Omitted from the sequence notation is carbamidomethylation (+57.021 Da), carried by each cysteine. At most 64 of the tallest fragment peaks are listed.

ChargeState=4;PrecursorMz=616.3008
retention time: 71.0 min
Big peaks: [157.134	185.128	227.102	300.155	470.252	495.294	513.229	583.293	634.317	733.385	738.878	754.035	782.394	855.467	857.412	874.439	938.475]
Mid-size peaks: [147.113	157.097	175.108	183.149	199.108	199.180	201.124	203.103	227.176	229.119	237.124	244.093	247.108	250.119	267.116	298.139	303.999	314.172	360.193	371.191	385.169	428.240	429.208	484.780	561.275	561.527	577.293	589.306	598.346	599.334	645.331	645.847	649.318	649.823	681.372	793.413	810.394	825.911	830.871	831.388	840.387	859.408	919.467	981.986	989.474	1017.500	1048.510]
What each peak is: y1 = 147.113, a2 = 175.108, b2 = 203.103, internal-PEA = 298.139, b3 = 300.155, internal-PEASGA = 513.229, y15^3+ = 583.293, y9^2+ = 589.306, y10^2+ = 645.847, y11^2+ = 681.372, y12^2+ = 738.878, y21^3+ = 754.035, y13^2+ = 782.394, y14^2+ = 825.911, y15^2+ = 874.439, y17^2+ = 938.475, y18^2+ = 981.986, y19^2+ = 1017.500
Putative IDs:
  TTPEASGAPSSDAISRLEEEMRK 0.99
Chemical formula: C100H168N30O40S | Theoretical neutral mass: 2461.1755 Da | Matched intensity: 34% | Bond coverage: 13 of 22 | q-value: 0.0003 | Protein match: Coronin-1A (CORO1A, Q92176) | Organism: Bos taurus | Stretches of unproven order: G7-A8, S15-R22

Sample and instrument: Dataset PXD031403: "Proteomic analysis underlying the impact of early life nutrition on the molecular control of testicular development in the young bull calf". The sample was sourced from Bos taurus. Sample details: material: testes parenchyma. Digest: trypsin. Instrument used: Q Exactive. Fragmentation used: HCD.